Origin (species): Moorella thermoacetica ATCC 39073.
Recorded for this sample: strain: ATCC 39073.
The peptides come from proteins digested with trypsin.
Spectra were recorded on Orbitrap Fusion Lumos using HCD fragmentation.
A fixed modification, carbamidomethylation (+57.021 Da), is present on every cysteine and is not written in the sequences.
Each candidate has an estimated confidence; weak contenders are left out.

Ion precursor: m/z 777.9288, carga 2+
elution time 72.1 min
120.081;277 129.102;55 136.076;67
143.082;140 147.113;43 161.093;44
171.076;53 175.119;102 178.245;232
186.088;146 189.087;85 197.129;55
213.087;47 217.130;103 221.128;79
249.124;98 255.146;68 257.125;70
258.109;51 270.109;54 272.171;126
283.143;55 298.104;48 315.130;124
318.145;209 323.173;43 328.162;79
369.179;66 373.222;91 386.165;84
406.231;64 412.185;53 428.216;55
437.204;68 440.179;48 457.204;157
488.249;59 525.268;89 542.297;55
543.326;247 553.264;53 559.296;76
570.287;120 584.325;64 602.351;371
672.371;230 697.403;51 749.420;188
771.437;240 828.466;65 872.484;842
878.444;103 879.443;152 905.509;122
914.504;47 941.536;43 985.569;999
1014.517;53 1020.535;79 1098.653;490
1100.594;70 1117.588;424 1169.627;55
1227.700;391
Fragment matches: 175.119 y1 +R; 272.171 y2 +P; 373.222 y3 +T; 543.326 y5 +GL; 672.371 y6 +E; 771.437 y7 +V; 872.484 y8 +T; 985.569 y9 +I; 1098.653 y10 +I; 1227.700 y11 +E; 143.082 b2 +AA; 328.162 b4 +GQ; 457.204 b5 +E; 570.287 b6 +I; 255.146 y2-NH3; 440.179 b5-NH3; 553.264 b6-NH3; 542.297 a6; 186.088 int GQ; 257.125 int AGQ; 258.109 int QE; 315.130 int GQE; 386.165 int AGQE; 428.216 int GQEI
Shortlist:
* AAGQEIITVEGLTPR (very strong, 99%)
Monoisotopic mass: 1553.8413 Da; Error: +1.1 ppm; Observed mass: 1553.843 Da